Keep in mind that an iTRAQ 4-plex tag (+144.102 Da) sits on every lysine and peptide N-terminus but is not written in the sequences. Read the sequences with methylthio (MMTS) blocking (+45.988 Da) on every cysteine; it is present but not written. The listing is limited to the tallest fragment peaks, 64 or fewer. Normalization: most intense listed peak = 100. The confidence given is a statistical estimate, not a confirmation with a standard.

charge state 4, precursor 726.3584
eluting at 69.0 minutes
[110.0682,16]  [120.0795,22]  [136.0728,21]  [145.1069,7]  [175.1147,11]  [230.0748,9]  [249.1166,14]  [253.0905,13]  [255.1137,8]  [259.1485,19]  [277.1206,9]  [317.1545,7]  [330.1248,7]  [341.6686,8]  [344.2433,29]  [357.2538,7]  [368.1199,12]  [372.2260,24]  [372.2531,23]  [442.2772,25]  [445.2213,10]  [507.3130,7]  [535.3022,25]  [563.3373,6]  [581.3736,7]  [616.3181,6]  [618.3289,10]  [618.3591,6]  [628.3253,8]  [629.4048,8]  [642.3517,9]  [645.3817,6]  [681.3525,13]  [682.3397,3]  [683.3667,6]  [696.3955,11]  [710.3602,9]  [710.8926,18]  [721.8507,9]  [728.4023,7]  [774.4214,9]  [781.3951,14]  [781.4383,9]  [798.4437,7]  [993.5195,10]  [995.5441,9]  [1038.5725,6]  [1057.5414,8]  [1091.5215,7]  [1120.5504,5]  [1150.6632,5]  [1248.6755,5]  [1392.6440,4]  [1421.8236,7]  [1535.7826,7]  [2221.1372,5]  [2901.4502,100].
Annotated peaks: y4 442.2772; y12 2+ 642.3517; y13 2+ 710.8926; y14 1535.7826; b2 259.1485; b4 535.3022; b5 682.3397; b6 781.3951; y10-NH3 1038.5725; y11-H2O 1150.6632; b8-CH4SO 993.5195; a3 344.2433; precursor-H2O 4+ 721.8507; int. DHD 368.1199; Imm-F 120.0795; Imm-Y 136.0728
Candidate: GGIYM[+15.9949]VFEYM[+15.9949]DHDLTGLADRPGLR 90%
Chemical formula: C125[13C]3H196N33[15N]O39S2
Calculated mass: 2901.3911 Da
Precursor mass error: +4.6 ppm
Explained intensity: 34%
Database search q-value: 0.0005
Stretches of unproven order: G1-G2, I3-Y4, F7-M10, D13-R20, P21-R24

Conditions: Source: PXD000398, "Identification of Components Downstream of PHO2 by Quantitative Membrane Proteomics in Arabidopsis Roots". Sample source (organism): Arabidopsis thaliana. Recorded for this sample: material: root; fraction: SCX fraction 48. Enzyme used for proteolysis: trypsin. Data were collected on TripleTOF 5600.